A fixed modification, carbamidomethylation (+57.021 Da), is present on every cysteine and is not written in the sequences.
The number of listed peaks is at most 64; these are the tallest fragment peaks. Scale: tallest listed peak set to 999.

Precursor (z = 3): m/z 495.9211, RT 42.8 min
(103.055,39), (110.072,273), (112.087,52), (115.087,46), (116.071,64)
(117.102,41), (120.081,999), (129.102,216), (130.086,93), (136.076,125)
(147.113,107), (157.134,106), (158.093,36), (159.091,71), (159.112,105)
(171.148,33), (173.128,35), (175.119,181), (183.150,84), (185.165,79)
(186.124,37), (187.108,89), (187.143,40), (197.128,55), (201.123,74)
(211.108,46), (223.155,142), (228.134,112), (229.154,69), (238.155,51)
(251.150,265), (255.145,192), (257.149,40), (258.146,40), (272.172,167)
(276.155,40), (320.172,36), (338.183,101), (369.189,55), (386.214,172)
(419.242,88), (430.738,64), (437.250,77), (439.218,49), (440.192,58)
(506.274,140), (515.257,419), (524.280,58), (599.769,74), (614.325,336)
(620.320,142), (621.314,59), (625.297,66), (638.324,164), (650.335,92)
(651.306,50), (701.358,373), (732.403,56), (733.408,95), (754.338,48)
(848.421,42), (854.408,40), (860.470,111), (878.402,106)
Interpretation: no peptide assigned
Observed mass: 1484.741 Da

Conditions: The proteins were cleaved with trypsin. Instrument: Q Exactive (fragmentation by HCD).